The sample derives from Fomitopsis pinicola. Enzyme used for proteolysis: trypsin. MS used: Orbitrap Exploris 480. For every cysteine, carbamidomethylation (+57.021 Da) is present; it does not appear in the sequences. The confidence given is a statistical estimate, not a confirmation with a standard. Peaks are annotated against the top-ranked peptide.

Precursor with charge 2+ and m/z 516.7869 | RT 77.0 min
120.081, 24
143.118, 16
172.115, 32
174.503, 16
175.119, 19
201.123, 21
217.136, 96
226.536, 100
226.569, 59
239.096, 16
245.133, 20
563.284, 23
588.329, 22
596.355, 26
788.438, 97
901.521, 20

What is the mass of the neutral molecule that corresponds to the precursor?
1031.559 Da [(m/z − 1.00728) × 2].

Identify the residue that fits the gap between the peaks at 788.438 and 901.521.
Here the gap is 113.083, a match for leucine or isoleucine (L/I) with its residue mass of 113.084.

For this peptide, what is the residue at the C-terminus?
Arginine (R).

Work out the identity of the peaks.
175.12: y_1; 588.33: y_4; 788.44: y_6; 901.52: y_7; 245.13: b_2; 217.14: a_2; 201.12: int. LS

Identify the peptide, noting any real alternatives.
{"MLSLINWR": "98%"}

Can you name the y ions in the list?
y1, y4, y6 and y7.

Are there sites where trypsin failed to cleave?
Count: 0.